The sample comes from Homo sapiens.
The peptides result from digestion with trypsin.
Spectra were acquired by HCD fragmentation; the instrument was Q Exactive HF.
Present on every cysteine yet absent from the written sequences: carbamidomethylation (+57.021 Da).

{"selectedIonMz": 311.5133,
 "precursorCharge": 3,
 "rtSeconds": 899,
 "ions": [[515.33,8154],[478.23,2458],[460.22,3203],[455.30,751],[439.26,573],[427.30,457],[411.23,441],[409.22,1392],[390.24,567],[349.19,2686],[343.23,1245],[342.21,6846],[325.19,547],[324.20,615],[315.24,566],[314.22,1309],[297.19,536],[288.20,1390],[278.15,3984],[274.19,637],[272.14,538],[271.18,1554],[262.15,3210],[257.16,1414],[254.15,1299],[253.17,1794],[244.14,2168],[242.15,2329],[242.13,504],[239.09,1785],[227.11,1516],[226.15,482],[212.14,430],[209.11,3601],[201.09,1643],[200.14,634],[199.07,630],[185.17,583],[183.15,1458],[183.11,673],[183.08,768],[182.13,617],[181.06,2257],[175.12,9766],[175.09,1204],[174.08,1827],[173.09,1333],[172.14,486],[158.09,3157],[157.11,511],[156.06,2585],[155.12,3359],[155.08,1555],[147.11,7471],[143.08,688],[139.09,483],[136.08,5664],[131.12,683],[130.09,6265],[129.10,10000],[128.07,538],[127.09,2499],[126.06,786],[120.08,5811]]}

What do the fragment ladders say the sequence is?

The neutral mass calculated from the precursor m/z 311.5133 and charge 3+ is 931.518 Da.

y ions: C-terminus first, starting mass water plus a proton (19.018):
y1 147.11: +128.09 = K
y2 278.15: +131.04 = M
y3 349.19: +71.04 = A
y4 478.23: +129.04 = E
From the last y ion to the intact peptide (MH+): 454.30 = an unassigned stretch

b series, N-terminal residue first, counted from a proton (1.007):
b2 200.14: +199.13 = a mass that would fit A + K
b3 271.18: +71.04 = A
b4 342.21: +71.03 = A
b5 455.30: +113.09 = L/I

Putting the steps together: (199.13 Da)AALEAMK. This is not a full sequence. Read L as L or I.

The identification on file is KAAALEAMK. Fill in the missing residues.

KA weighs 199.132, for the gap of 199.13.
Whole peptide: calculated 931.516 Da, measured 931.518.

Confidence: firm
Marked peaks: y1+ (147.11) | y2+ (278.15) | y3+ (349.19) | y4+ (478.23) | b2+ (200.14) | b3+ (271.18) | b4+ (342.21) | b5+ (455.30) | y1-H2O+ (129.10) | y1-NH3+ (130.09) | y4-H2O+ (460.22) | b2-H2O+ (182.13) | b2-NH3+ (183.11) | b3-H2O+ (253.17) | b3-NH3+ (254.15) | b3-H2O++ (127.09) | b4-H2O+ (324.20) | b4-NH3+ (325.19) | a2+ (172.14) | a4+ (314.22) | a5+ (427.30)